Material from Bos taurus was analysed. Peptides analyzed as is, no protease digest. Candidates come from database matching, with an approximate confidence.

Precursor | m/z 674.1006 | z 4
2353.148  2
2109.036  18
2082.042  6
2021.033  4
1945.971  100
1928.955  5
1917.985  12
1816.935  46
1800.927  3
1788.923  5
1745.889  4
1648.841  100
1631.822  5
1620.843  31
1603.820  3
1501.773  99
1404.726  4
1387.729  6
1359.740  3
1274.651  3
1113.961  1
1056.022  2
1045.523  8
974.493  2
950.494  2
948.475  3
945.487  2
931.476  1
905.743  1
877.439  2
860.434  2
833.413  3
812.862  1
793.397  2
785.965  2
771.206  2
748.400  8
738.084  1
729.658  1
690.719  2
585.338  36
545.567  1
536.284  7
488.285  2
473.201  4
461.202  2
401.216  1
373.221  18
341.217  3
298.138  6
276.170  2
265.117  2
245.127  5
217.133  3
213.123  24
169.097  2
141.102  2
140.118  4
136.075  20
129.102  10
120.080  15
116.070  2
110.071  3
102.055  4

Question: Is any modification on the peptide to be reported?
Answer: Modifications to report: none.

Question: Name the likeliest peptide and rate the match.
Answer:
1. PPYDKGAFRIEINFPAEYPFKPP (0.99)

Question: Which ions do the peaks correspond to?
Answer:
102.055 → immonium E
116.070 → y1
120.080 → immonium F
136.075 → immonium Y
141.102 → int PA-28
169.097 → int PA
213.123 → y2
217.133 → int FP-28
245.127 → int FP
276.170 → int FK
298.138 → int PAE
341.217 → y3
373.221 → int PFK
461.202 → int PAEY
473.201 → b4
488.285 → y4
536.284 → int YPFK
585.338 → y5
748.400 → y6
877.439 → y7
948.475 → y8
974.493 → y16-17(2+)
1045.523 → y9
1274.651 → b11
1359.740 → a12
1387.729 → b12
1501.773 → b13
1620.843 → a14
1631.822 → b14-17
1648.841 → b14
1745.889 → b15
1788.923 → a16
1800.927 → y15-17
1816.935 → b16
1917.985 → a17
1928.955 → b17-17
1945.971 → b17
2109.036 → b18
2353.148 → b20

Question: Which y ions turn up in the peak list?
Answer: y1, y2, y3, y4, y5, y6, y7, y8 and y9.